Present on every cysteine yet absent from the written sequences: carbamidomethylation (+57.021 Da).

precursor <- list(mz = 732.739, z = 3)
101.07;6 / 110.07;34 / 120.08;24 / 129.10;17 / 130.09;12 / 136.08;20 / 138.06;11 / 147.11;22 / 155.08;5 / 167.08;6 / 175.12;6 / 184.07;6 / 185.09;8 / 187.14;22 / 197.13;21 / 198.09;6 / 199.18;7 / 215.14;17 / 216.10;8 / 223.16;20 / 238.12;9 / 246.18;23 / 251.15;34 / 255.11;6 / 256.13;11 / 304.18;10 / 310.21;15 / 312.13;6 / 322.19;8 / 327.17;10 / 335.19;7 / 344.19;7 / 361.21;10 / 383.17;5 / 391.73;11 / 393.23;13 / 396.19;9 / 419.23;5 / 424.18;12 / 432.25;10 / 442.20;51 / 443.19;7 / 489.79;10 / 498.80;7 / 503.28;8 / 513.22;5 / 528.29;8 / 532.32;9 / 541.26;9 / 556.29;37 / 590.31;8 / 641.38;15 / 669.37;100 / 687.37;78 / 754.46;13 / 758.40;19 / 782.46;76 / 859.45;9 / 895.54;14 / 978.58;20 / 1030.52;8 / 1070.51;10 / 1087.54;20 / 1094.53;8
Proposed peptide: HLAAYLLLTLGGNTAPSAADVK
ID confidence: confident
Elemental formula: C99H162N26O30
Theoretical neutral mass: 2195.1950 Da
Species: Neurospora crassa
Order not fixed by the main ion series: H1-L2, G12-N13
What each peak is: 110.07 = H immonium; 129.10 = y1-H2O; 130.09 = y1-NH3; 136.08 = Y immonium; 147.11 = y1; 167.08 = PS-H2O internal; 185.09 = PS internal; 187.14 = LT-CO internal; 197.13 = LT-H2O internal; 198.09 = NT-H2O internal; 215.14 = LT internal; 216.10 = NT internal; 223.16 = a2; 238.12 = APS-H2O internal; 246.18 = y2; 251.15 = b2; 256.13 = APS internal; 304.18 = b3-H2O; 322.19 = b3; 327.17 = APSA internal; 335.19 = b6(2+); 361.21 = y3; 391.73 = b7(2+); 393.23 = b4; 419.23 = LAAY internal; 432.25 = y4; 442.20 = PSAAD internal; 489.79 = b9-H2O(2+); 498.80 = b9(2+); 503.28 = y5; 528.29 = a5; 541.26 = PSAADV internal; 556.29 = b5; 590.31 = y6; 641.38 = a6; 669.37 = b6; 687.37 = y7; 754.46 = a7; 758.40 = y8; 782.46 = b7; 859.45 = y9; 895.54 = b8; 978.58 = b9-H2O; 1030.52 = y11; 1070.51 = y12-NH3; 1087.54 = y12

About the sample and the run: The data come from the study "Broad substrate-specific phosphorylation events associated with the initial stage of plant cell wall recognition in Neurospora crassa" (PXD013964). Taxon: Neurospora crassa. Digestion enzyme: trypsin. For these measurements the instrument was Q Exactive.